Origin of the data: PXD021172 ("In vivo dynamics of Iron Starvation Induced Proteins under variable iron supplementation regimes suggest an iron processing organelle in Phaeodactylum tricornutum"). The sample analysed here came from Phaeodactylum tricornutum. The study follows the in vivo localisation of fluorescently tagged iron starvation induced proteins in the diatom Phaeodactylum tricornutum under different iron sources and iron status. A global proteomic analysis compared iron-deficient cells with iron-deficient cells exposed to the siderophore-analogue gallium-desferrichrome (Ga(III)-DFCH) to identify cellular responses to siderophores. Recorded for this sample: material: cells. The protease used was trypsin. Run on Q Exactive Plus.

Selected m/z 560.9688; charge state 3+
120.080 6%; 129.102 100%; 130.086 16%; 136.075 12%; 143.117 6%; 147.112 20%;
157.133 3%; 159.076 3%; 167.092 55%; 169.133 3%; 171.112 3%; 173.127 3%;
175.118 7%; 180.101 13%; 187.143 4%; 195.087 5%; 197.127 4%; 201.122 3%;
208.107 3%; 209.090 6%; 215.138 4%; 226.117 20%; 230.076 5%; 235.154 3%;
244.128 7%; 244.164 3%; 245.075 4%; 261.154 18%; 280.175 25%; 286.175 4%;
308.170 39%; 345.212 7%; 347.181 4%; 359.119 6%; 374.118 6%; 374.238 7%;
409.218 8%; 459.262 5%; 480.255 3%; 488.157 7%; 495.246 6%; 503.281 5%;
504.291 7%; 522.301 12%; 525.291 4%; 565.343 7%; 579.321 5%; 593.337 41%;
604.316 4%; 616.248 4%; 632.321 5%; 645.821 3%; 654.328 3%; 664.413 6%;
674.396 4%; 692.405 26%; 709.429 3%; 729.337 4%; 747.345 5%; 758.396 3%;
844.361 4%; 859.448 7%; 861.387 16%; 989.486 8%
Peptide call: [Carbamidomethyl]-HITLAVKNDEELNK
Reliability: tentative, 45%
Other possibilities: H[Carbamidomethyl]ITLAVKNDEELNK (tentative, 45%)
Positional isomers that this scan does not fully resolve.
Fragment ions for the leading candidate: y1-H2O+ 129.102 | y1-NH3+ 130.086 | internal AV-CO 143.117 | y1+ 147.112 | a1+ 167.092 | internal AV 171.112 | internal IT-CO 187.143 | b1+ 195.087 | internal IT-H2O 197.127 | internal IT 215.138 | internal ND 230.076 | y2-NH3+ 244.128 | internal DE 245.075 | y2+ 261.154 | a2+ 280.175 | internal TLA 286.175 | b2+ 308.170 | internal NDE 359.119 | internal DEE 374.118 | y3+ 374.238 | b3+ 409.218 | b8-NH3++ 459.262 | internal NDEE 488.157 | y8++ 495.246 | y4+ 503.281 | b4-H2O+ 504.291 | b4+ 522.301 | b9++ 525.291 | a5+ 565.343 | b5+ 593.337 | y5+ 632.321 | b11-NH3++ 645.821 | b11++ 654.328 | a6+ 664.413 | b6-H2O+ 674.396 | b6+ 692.405 | y6-H2O+ 729.337 | y6+ 747.345 | y7-NH3+ 844.361 | y7+ 861.387 | y8+ 989.486